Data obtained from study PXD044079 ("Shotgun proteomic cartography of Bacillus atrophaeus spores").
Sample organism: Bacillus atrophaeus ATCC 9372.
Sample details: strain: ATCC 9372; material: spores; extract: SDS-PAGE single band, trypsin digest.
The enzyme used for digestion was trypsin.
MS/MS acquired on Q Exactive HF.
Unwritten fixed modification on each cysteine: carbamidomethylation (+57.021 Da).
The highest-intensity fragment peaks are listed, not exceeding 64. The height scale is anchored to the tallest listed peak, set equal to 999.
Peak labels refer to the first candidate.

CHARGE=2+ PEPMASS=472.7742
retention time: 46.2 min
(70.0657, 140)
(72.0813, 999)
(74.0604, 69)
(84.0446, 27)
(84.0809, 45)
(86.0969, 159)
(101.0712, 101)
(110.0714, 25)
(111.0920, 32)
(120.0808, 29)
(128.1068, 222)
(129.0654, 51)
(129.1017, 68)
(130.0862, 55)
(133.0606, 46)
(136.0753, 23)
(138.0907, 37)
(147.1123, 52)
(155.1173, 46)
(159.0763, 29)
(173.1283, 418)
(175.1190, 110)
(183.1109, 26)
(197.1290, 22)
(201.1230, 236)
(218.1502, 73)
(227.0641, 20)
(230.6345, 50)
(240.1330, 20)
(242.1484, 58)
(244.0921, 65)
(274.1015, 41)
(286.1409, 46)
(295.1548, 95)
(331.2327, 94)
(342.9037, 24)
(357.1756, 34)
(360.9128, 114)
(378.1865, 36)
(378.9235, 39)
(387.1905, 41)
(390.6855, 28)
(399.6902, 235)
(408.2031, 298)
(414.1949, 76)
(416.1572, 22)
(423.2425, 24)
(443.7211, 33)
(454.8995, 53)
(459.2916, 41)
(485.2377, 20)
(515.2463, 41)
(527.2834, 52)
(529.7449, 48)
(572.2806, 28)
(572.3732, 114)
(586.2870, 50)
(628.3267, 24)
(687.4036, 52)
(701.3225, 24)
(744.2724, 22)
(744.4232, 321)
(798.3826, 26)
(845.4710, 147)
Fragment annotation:
| m/z | ion |
|---|---|
| 147.11 | y1 +K |
| 218.15 | y2 +A |
| 331.23 | y3 +I |
| 459.29 | y4 +Q |
| 572.37 | y5 +L |
| 687.40 | y6 +D |
| 744.42 | y7 +G |
| 845.47 | y8 +T |
| 423.24 | y8++ |
| 201.12 | b2 +VT |
| 129.10 | y1-H2O |
| 130.09 | y1-NH3 |
| 183.11 | b2-H2O |
| 240.13 | b3-H2O |
| 173.13 | a2 |
| 159.08 | int(TG) |
| 242.15 | int(LQ) |
| 274.10 | int(TGD) |
| 286.14 | int(GDL) |
| 357.18 | int(DLQ) |
| 414.19 | int(GDLQ) |
| 72.08 | imm V |
| 74.06 | imm T |
| 84.04 | imm Q-NH3 |
| 84.08 | imm K-NH3 |
| 86.10 | imm L/I |
| 101.07 | imm Q |
What it could be: {"VTGDLQIAK": 0.99}
Modified residues: none
Calculated monoisotopic mass: 943.5338 Da
Precursor mass error: +0.0 ppm
Bond coverage: 8 of 8
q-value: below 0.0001
From protein: Ribosome-binding factor A (rbfA, A0ABM5LWF5)
Organism: Bacillus atrophaeus
Observed mass: 943.534 Da
Residues whose order the peaks leave open: none